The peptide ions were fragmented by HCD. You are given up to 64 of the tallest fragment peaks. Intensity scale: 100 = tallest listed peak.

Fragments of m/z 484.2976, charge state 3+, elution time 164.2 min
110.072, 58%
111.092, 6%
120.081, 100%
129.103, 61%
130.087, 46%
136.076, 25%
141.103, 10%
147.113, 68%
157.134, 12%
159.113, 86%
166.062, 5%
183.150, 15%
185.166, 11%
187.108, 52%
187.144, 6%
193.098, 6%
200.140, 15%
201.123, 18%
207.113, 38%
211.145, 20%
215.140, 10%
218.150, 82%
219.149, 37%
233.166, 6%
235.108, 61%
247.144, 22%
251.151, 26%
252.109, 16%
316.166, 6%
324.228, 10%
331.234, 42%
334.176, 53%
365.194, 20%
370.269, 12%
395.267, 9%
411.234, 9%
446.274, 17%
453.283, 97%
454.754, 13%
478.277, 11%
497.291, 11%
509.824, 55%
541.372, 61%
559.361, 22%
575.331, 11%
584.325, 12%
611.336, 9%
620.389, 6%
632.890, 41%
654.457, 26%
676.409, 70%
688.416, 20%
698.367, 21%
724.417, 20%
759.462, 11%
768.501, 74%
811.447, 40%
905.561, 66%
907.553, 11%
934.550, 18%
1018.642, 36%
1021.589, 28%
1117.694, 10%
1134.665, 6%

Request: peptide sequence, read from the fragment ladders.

Since the precursor at m/z 484.2976 has charge 3+, its neutral mass is 1449.871 Da.

With water plus a proton (19.018) as the starting point, the y ladder from the C-terminus reads:
y1 147.113: +128.095 = K
y2 218.150: +71.037 = A
y3 331.234: +113.084 = L/I
y5 541.372: +210.138 = a gap consistent with L/I + P
y6 654.457: +113.085 = L/I
y7 768.501: +114.044 = N
y8 905.561: +137.060 = H
y9 1018.642: +113.081 = L/I
Delta mass, final y ion to intact peptide (MH+): 432.24 = an open gap

b series (read from the N-terminus; start 1.007, a proton):
b2 187.108: +186.101 = a gap consistent with S + V
b3 334.176: +147.068 = F

From b 334.176, y 1018.642 and the neutral mass: 99.07 = V

These steps get as far as (186.101 Da)FVLHNL(210.138 Da)LAK, leaving the gaps open. L stands for leucine or isoleucine, which have the same mass.

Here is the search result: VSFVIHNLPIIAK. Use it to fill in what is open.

- VS: calculated 186.100, observed 186.101
- PI: calculated 210.137, observed 210.138
Total: 1449.871 Da calculated, 1449.871 Da from the precursor.

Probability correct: 99%
Fragment annotation: 147.113 = y1+; 218.150 = y2+; 331.234 = y3+; 541.372 = y5+; 654.457 = y6+; 768.501 = y7+; 905.561 = y8+; 453.283 = y8++; 1018.642 = y9+; 509.824 = y9++; 559.361 = y10++; 632.890 = y11++; 676.409 = y12++; 187.108 = b2+; 334.176 = b3+; 129.103 = y1-H2O+; 130.087 = y1-NH3+; 200.140 = y2-H2O+; 201.123 = y2-NH3+; 316.166 = b3-H2O+; 159.113 = a2+; 183.150 = LP-CO internal; 207.113 = SF-CO internal; 211.145 = LP internal; 219.149 = FV-CO internal; 235.108 = SF internal; 247.144 = FV internal; 251.151 = IH internal; 252.109 = HN internal; 324.228 = LPI internal; 365.194 = IHN internal; 395.267 = PIIA internal; 478.277 = IHNL internal; 497.291 = FVIH internal; 110.072 = imm(H); 120.081 = imm(F)